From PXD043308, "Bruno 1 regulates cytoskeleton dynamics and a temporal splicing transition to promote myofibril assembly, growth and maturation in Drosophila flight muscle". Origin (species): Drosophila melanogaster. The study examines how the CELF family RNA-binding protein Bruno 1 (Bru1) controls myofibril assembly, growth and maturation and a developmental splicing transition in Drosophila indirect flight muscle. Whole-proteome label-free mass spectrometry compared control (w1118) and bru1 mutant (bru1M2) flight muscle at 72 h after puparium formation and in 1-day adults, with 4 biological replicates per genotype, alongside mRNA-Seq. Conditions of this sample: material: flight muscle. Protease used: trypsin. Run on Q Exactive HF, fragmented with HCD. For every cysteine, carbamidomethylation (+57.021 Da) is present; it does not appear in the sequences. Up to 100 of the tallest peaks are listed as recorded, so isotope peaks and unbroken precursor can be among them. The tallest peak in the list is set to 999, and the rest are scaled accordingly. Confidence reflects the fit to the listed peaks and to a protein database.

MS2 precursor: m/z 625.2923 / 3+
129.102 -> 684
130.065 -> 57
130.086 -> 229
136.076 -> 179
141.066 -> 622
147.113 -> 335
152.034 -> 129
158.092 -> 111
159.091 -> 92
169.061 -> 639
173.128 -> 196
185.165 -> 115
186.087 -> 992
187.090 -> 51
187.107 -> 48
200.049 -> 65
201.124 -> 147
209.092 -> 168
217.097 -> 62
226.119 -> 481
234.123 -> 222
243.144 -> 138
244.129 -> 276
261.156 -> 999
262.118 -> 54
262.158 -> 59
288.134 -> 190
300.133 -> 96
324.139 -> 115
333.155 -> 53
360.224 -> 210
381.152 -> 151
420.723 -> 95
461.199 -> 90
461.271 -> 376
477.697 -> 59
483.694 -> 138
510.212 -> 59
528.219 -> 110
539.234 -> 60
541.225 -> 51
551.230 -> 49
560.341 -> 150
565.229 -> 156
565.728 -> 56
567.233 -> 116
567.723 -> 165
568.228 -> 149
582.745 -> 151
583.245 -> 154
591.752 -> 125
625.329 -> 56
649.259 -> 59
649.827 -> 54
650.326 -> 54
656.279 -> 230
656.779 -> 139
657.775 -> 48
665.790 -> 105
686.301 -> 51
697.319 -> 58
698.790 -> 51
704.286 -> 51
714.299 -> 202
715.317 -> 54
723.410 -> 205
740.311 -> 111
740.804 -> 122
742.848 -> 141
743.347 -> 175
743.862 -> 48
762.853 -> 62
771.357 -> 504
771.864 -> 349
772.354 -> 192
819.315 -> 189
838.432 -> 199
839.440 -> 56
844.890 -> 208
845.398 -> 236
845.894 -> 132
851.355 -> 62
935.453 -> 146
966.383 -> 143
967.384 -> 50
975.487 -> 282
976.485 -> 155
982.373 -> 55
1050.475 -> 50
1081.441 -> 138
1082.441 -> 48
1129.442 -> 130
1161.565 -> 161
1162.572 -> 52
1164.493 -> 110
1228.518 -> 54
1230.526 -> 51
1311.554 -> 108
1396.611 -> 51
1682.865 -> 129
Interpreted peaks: y1+ +K at 147.113, y2+ +N at 261.156, y3+ +V at 360.224, y4+ +T at 461.271, y5+ +V at 560.341, y6+ +Y at 723.410, y7+ +D at 838.432, y8+ +H at 975.487, y9+ +W at 1161.565, y12++ +GEH at 742.848, y13++ +G at 771.357, y14++ +F at 844.890, b2+ +AN at 186.087, b3+ +F at 333.155, y1-H2O+ at 129.102, y1-NH3+ at 130.086, y2-H2O+ at 243.144, y2-NH3+ at 244.129, y13-NH3++ at 762.853, b2-NH3+ at 169.061, b9-NH3++ at 510.212, b10-H2O++ at 567.233, b10-NH3++ at 567.723, b11-NH3++ at 649.259, b12-NH3++ at 698.790, a2+ at 158.092, internal VT-CO at 173.128, internal VT at 201.124, internal NF-CO at 234.123, internal NF at 262.118, internal GGEH at 381.152, immonium Y at 136.076, immonium W at 159.091, b2+ isotope at 187.090, y2+ isotope at 262.158, b10-NH3++ isotope at 568.228, y12++ isotope at 743.347, y13++ isotope at 771.864, y7+ isotope at 839.440, y14++ isotope at 845.398, y14++ 2nd isotope at 845.894, y8+ isotope at 976.485, y9+ isotope at 1162.572
Assignment: ANFGGEHWHDYVTVNK
Estimated confidence: 0.99
Close rivals: n/a
Mods: none | Calculated monoisotopic mass: 1872.8543 Da | Share of listed intensity explained: 60% | Bond coverage: 12 of 15 | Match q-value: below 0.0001 | Protein match: BcDNA.GH08860 (Tps1, Q9Y119) | Order taken from the database: A1-N2, G5-H7